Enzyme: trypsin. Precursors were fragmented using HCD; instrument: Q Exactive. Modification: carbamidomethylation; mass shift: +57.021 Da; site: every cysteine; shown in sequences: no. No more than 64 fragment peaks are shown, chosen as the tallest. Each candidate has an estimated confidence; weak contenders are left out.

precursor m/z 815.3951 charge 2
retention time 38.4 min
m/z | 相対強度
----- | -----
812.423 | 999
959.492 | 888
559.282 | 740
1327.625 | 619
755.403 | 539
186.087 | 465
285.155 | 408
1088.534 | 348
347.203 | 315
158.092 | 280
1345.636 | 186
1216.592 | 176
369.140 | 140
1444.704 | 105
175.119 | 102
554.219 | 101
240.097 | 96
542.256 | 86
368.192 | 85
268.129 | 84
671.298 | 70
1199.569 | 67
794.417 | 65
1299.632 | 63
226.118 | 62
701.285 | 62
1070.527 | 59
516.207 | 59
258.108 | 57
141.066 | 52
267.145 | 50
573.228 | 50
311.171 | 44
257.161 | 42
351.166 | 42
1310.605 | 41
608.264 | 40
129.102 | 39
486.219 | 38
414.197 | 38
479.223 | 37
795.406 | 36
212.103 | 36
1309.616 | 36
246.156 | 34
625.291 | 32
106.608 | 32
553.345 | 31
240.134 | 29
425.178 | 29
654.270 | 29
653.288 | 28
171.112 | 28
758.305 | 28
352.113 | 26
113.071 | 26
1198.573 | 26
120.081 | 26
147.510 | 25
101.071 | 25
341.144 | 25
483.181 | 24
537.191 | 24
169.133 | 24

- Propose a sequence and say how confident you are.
  1. NAVT[Formyl]QEFGPVPDTAR (90%)

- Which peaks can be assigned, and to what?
  101.071 → immonium Q
120.081 → immonium F
158.092 → a2
171.112 → internal AV
175.119 → y1
186.087 → b2
240.097 → internal T[Formyl]Q-H2O
246.156 → y2
257.161 → a3
258.108 → internal T[Formyl]Q
267.145 → b3-H2O
268.129 → b3-NH3
285.155 → b3
347.203 → y3
414.197 → b4
486.219 → internal VT[Formyl]QE
542.256 → b5
559.282 → y5
653.288 → b6-H2O
654.270 → b6-NH3
671.298 → b6
755.403 → y7
794.417 → y8-H2O
812.423 → y8
959.492 → y9
1070.527 → y10-H2O
1088.534 → y10
1198.573 → y11-H2O
1199.569 → y11-NH3
1216.592 → y11
1327.625 → y12-H2O
1345.636 → y12
1444.704 → y13

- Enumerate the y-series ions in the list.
  y1, y2, y3, y5, y7, y8, y9, y10, y11, y12 and y13.